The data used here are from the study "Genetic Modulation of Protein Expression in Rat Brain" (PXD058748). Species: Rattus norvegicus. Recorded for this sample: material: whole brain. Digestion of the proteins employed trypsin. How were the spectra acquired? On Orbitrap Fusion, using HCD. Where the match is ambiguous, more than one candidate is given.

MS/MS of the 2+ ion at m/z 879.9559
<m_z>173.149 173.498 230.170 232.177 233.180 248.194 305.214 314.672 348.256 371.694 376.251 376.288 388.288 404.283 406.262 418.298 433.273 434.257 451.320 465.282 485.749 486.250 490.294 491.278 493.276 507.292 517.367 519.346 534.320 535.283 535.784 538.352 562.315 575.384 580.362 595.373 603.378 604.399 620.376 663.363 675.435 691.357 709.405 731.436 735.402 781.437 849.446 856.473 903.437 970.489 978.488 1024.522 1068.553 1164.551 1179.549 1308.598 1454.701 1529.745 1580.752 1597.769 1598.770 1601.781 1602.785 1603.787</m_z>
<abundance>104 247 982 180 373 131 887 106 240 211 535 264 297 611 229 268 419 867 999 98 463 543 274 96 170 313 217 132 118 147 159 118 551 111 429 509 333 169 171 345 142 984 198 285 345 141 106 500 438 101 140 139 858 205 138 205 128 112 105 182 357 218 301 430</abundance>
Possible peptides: {"[TMTpro]-EQEPDFEEK[TMTpro]": "99%"}
Molecular formula: C65[13C]14H121N13[15N]4O27; Error: +0.2 ppm; Matched intensity: 41%; Cleavages seen: 8 of 8; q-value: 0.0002; Source protein: Zinc finger CCCH domain-containing protein 18 (Zc3h18, Q6TQE1); Position in protein: 315-323; Species: Rattus norvegicus; Measured neutral mass: 1757.897 Da
Fragment matches:
| m/z | ion |
|---|---|
| 305.21 | tag ion |
| 406.26 | a1+ |
| 434.26 | b1+ |
| 451.32 | y1+ |
| 486.25 | y5++ |
| 534.32 | a2+ |
| 562.32 | b2+ |
| 580.36 | y2+ |
| 663.36 | a3+ |
| 691.36 | b3+ |
| 709.41 | y3+ |
| 856.47 | y4+ |
| 903.44 | b5+ |
| 1068.55 | y6+ |
| 1179.55 | b7+ |
| 1308.60 | b8+ |